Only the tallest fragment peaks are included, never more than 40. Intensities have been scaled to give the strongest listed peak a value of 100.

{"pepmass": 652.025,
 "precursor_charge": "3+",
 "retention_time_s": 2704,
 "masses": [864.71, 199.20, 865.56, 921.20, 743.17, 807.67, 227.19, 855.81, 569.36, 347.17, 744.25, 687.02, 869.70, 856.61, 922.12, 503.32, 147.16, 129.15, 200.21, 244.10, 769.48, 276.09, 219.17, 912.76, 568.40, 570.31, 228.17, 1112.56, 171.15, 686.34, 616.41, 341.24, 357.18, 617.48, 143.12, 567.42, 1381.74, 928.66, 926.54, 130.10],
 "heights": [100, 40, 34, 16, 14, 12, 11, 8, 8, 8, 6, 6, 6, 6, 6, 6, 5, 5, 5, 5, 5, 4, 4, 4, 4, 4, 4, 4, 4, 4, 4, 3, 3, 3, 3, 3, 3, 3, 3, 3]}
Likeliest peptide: LINELNEREVQLGVAEK [0.99]
Chemical formula: C84H144N24O29 | Calculated mass: 1953.0531 Da | Observed mass: 1953.053 Da | Order not shown by the fragments: N6-Q11, G13-V14
Marked peaks:
- y1-18, 129.15
- y1, 147.16
- a2, 199.20
- b2, 227.19
- y2, 276.09
- b3, 341.24
- y3, 347.17
- y5, 503.32
- y6, 616.41
- y12^2+, 686.34
- y13^2+, 743.17
- y14^2+, 807.67
- y15^2+, 864.71
- y16^2+, 921.20

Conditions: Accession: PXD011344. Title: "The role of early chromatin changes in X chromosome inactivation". Source organism: Mus musculus. Experimental condition: strain: TX1072 female embryonic stem cell line or derived clone; material: embryonic stem cell nuclear extract; extract: anti-FLAG immunoprecipitation, on-bead digest. Enzymatic digestion was performed using trypsin. The peptide ions were fragmented by HCD; the mass spectrometer was Orbitrap Fusion. Expect fragment mass errors of up to 0.5 m/z.